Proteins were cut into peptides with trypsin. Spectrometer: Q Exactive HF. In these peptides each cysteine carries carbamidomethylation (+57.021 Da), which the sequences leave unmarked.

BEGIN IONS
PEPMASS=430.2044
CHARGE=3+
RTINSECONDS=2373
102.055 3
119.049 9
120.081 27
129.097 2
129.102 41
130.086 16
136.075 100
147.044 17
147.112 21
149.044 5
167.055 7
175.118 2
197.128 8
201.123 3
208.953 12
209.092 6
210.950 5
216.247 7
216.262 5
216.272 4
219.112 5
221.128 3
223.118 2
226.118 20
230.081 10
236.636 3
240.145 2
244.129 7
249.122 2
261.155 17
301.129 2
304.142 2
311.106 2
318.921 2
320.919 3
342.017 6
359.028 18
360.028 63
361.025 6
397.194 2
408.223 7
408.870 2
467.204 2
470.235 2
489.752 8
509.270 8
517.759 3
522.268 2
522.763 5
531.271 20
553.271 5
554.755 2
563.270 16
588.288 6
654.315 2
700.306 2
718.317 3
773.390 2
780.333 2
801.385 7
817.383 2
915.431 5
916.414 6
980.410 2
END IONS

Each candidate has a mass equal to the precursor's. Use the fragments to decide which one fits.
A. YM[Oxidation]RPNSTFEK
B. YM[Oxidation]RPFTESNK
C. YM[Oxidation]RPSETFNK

Selected: C, YM[Oxidation]RPSETFNK.

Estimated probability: 0.99
Peak labels:
mz,ion
102.055,E immonium
120.081,F immonium
129.102,y1-H2O+
130.086,y1-NH3+
136.075,Y immonium
147.112,y1+
244.129,y2-NH3+
261.155,y2+
311.106,b2+
408.223,y3+
408.870,prec-CH4SO+++
467.204,b3+
470.235,int. RPSE
489.752,y8++
509.270,y4+
531.271,y9-CH4SO++
554.755,y9-NH3++
563.270,y9++
780.333,b6+
817.383,b7-CH4SO+